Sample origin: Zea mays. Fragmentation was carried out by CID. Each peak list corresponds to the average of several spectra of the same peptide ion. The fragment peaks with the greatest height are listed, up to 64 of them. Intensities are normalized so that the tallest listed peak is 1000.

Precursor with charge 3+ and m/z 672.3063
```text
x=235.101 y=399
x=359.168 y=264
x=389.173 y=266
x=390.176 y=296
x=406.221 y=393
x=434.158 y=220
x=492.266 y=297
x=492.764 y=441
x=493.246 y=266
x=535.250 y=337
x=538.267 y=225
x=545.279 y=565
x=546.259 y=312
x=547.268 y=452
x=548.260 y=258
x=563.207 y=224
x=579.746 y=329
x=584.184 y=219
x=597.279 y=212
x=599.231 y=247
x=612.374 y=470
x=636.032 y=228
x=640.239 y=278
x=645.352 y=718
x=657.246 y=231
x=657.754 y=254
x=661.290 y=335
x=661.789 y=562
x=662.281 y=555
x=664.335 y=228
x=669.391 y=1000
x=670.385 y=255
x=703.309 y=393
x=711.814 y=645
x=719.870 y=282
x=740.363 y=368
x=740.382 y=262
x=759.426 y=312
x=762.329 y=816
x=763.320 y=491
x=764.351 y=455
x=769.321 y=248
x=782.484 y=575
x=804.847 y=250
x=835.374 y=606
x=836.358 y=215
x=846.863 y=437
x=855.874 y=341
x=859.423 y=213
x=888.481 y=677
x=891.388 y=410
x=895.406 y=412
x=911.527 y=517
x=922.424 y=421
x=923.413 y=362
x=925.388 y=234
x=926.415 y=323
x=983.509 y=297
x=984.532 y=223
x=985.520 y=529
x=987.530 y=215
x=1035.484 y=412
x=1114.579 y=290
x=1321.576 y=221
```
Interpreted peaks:
b2 235.10
int. ATW 359.17
b4-H2O 389.17
y3 406.22
y4 535.25
y11^2+ 661.29
y5-H2O 703.31
y12^2+ 711.81
y13^2+ 804.85
y6 835.37
y14-NH3^2+ 846.86
y7 922.42
y7 isotope 923.41
y16^2+ 926.42
y8 1035.48
y11 1321.58
Sequences that fit:
  YAATWTGDNLSNWEHLH (99%)
PTMs: none
Elemental formula: C91H123N25O28
Calculated mass: 2013.8969 Da
Stretches of unproven order: A3-T4, G7-N9, N12-W13, H15-H17